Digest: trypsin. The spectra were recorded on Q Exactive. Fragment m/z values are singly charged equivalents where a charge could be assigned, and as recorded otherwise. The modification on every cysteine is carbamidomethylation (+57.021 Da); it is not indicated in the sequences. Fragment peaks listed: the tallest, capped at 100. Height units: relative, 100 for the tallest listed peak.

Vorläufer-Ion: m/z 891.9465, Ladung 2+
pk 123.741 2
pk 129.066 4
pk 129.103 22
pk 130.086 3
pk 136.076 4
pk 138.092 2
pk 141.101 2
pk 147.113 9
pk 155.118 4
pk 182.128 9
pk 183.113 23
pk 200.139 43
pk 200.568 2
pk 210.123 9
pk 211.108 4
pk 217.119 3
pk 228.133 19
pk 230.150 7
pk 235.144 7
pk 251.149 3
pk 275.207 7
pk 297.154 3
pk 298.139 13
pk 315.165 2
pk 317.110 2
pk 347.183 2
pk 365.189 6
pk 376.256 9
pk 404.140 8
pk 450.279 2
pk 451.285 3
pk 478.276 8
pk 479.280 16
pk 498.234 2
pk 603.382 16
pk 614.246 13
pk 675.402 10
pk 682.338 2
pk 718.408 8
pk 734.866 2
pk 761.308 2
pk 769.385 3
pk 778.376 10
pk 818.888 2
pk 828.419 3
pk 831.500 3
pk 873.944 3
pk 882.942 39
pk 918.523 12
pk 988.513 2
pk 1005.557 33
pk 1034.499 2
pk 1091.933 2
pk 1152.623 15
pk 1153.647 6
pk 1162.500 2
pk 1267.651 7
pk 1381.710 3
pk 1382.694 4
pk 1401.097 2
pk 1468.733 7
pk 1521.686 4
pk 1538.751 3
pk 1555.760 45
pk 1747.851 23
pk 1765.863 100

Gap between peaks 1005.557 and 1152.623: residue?
The residue mass of phenylalanine (F) is 147.068, which matches the gap of 147.066.

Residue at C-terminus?
Lysine, written K.

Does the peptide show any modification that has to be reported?
The answer is no.

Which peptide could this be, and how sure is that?
QVSSNDFSSLDNLTKK
Certainty: almost certain, 99%

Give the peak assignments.
129.10 y1-H2O | 130.09 y1-NH3 | 147.11 y1 | 200.14 a2 | 210.12 b2-H2O | 211.11 b2-NH3 | 228.13 b2 | 230.15 internal TK | 275.21 y2 | 297.15 b3-H2O | 298.14 b3-NH3 | 315.17 b3 | 317.11 internal SND | 376.26 y3 | 404.14 internal SSND | 498.23 b5-H2O | 603.38 y5 | 614.25 b6-NH3 | 682.34 y12-H2O²⁺ | 718.41 y6 | 734.87 y13²⁺ | 761.31 b7-NH3 | 769.39 y14-H2O²⁺ | 778.38 y14²⁺ | 818.89 b15²⁺ | 831.50 y7 | 882.94 precursor-H2O²⁺ | 918.52 y8 | 1005.56 y9 | 1152.62 y10 | 1162.50 b11-H2O | 1267.65 y11 | 1468.73 y13 | 1555.76 y14

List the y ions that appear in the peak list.
y1, y2, y3, y5, y6, y7, y8, y9, y10, y11, y13 and y14.

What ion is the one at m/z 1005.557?
m/z 1005.557 is identified as y9, representing the last 9 residues (SSLDNLTKK), charge 1+.